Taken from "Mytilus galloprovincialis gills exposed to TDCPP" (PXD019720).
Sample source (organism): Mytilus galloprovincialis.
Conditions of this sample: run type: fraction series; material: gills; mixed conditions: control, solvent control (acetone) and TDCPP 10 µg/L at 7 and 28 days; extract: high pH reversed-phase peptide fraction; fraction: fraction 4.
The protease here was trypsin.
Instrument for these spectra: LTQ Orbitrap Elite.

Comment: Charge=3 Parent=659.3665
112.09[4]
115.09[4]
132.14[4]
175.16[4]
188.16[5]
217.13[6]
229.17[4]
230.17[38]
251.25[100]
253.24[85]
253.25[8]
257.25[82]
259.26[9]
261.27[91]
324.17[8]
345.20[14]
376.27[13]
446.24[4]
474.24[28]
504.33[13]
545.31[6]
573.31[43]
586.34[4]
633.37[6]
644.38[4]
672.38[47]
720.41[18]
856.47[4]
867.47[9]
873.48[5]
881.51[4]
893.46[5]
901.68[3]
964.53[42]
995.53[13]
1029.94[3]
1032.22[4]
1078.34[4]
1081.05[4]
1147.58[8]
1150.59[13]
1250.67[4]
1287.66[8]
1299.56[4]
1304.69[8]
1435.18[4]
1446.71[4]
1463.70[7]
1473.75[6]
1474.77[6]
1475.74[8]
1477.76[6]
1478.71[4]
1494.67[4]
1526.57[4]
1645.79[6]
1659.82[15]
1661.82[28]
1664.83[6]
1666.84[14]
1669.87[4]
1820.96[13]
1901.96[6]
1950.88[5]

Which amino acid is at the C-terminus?
K (lysine).

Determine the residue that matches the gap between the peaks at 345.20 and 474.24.
Subtraction gives 129.04, which matches the residue mass of glutamate (E) (129.04).

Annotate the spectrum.
376.27 y1 +K(tmt), 504.33 y2 +Q, 633.37 y3 +E, 720.41 y4 +S, 867.47 y5 +F, 964.53 y6 +P, 345.20 b1 +(tmt)-D, 474.24 b2 +E, 573.31 b3 +V, 672.38 b4 +V, 995.53 b7-NH3, 446.24 a2, 545.31 a3, 644.38 a4, 112.09 R-NH3 immonium, 230.17 tag ion

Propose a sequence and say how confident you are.
  (tmt)-DEVVPSRPFSEQK(tmt) (prob. 99%)

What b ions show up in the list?
b1, b2, b3 and b4.

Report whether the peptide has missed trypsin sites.
Zero missed sites.

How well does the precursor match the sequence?
The computed m/z is 659.3666; the error is therefore -0.2 ppm.